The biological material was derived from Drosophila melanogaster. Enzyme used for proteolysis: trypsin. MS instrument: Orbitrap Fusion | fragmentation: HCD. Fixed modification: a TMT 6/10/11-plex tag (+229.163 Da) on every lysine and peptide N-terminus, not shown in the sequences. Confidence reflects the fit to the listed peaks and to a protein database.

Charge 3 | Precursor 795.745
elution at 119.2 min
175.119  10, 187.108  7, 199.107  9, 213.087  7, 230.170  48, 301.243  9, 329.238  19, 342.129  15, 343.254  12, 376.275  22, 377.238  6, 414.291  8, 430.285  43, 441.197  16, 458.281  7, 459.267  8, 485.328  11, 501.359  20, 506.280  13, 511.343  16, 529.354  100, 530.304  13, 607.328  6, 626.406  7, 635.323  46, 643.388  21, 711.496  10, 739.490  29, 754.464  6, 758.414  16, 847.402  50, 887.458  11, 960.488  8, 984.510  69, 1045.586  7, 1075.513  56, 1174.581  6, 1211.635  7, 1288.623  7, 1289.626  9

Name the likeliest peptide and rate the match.
FEEPDLDVNLPEDIAGNLR - 0.99

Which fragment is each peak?
175.119 = y1, 459.267 = y4, 530.304 = y5, 643.388 = y6, 758.414 = y7, 887.458 = y8, 984.510 = y9, 1211.635 = y11, 377.238 = b1, 506.280 = b2, 635.323 = b3, 847.402 = b5, 960.488 = b6, 1075.513 = b7, 1174.581 = b8, 1288.623 = b9, 607.328 = a3, 213.087 = int. PD, 342.129 = int. EPD, 441.197 = int. PDLD, 230.170 = tag ion, 1289.626 = b9 isotope

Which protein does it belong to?
Ribosome biogenesis protein NOP53 (CG1785, Q9W3C2), residues 388 to 406.

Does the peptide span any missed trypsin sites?
Missed cleavages: none.

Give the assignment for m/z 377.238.
The peak at m/z 377.238 is assigned to b1, which represents the first residue (F), charge 1+.

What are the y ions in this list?
y1, y4, y5, y6, y7, y8, y9 and y11.